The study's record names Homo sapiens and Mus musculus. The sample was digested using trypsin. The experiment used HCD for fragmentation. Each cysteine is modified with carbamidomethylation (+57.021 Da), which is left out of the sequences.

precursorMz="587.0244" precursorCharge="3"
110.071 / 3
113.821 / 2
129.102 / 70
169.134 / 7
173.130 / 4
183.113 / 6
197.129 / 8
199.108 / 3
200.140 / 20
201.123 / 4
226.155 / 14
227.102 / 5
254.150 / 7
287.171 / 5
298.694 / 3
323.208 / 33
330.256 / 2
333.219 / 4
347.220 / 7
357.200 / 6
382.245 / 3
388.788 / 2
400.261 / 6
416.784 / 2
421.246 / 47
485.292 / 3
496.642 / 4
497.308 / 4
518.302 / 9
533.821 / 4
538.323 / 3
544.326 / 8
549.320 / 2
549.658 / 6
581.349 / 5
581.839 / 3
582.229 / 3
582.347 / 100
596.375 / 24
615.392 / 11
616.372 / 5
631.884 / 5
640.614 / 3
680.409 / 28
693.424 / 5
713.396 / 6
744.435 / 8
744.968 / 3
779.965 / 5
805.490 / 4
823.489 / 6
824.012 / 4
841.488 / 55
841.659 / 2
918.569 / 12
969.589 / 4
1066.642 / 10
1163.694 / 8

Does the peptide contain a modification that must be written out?
No reportable modification.

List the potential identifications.
LSAKPVPPKPESKPRK
Match probability: 99%

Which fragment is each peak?
- 582.347: y10^2+
- 129.102: y1-H2O
- 841.488: y7
- 421.246: y7^2+
- 323.208: internal PPK
- 680.409: b13^2+
- 596.375: b6
- 200.140: internal AK
- 226.155: internal KP
- 918.569: b9
- 615.392: y5
- 1066.642: y9
- 197.129: internal PV
- 1163.694: y10
- 744.435: y6
- 169.134: internal PV-CO
- 254.150: b3-H2O
- 347.220: b7^2+
- 183.113: b2-H2O
- 400.261: b4
- 823.489: y15^2+
- 581.349: p-NH3^3+
- 693.424: b7
- 779.965: y14^2+
- 287.171: internal SAK
- 227.102: internal PE
- 631.884: y11^2+
- 496.642: y13^3+
- 173.130: a2
- 201.123: b2
- 969.589: y8
- 533.821: y9^2+
- 497.308: b5
- 199.108: internal PE-CO
- 382.245: b4-H2O
- 485.292: y8^2+
- 298.694: b6^2+